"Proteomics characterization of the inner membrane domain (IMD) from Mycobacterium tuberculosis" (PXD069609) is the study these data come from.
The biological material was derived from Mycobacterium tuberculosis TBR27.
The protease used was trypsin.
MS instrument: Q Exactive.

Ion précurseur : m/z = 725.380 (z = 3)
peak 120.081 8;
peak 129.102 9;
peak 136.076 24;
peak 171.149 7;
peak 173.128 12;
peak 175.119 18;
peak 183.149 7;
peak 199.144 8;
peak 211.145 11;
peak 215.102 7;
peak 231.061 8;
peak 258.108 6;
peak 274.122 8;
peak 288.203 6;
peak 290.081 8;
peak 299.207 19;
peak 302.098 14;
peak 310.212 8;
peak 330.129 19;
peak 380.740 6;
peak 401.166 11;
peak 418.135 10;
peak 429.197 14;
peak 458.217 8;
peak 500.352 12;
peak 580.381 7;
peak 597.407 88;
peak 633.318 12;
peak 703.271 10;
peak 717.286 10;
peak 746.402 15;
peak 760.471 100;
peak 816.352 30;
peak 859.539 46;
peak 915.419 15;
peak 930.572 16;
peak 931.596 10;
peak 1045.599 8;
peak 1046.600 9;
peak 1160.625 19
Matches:
* IC(cam)EQEGVVVDDAVYPLVIR - high
PTMs: carbamidomethylation on C2
Molecular formula: C96H156N24O31S
Intensity explained: 87%
Bond coverage: 13 of 18
Source protein: DNA polymerase III subunit gamma/tau (dnaX, P9WNT9)
Protein's organism: Mycobacterium tuberculosis
Measured neutral mass: 2173.118 Da
What each peak is:
peak 120.081 8 ?;
peak 129.102 9 ?;
peak 136.076 24 Y immonium;
peak 171.149 7 internal-VV-CO;
peak 173.128 12 ?;
peak 175.119 18 y1;
peak 183.149 7 internal-PL-CO;
peak 199.144 8 internal-VV;
peak 211.145 11 internal-PL;
peak 215.102 7 internal-VD;
peak 231.061 8 internal-DD;
peak 258.108 6 internal-EQ;
peak 274.122 8 b2;
peak 288.203 6 y2;
peak 290.081 8 internal-C(cam)E;
peak 299.207 19 y5²⁺;
peak 302.098 14 internal-DDA;
peak 310.212 8 internal-PLV;
peak 330.129 19 internal-VDD;
peak 380.740 6 y6²⁺;
peak 401.166 11 internal-VDDA;
peak 418.135 10 internal-C(cam)EQ;
peak 429.197 14 internal-VVDD;
peak 458.217 8 ?;
peak 500.352 12 y4;
peak 580.381 7 y5-NH3;
peak 597.407 88 y5;
peak 633.318 12 ?;
peak 703.271 10 ?;
peak 717.286 10 b6;
peak 746.402 15 ?;
peak 760.471 100 y6;
peak 816.352 30 b7;
peak 859.539 46 y7;
peak 915.419 15 b8;
peak 930.572 16 y8;
peak 931.596 10 ?;
peak 1045.599 8 y9;
peak 1046.600 9 y9 iso1;
peak 1160.625 19 y10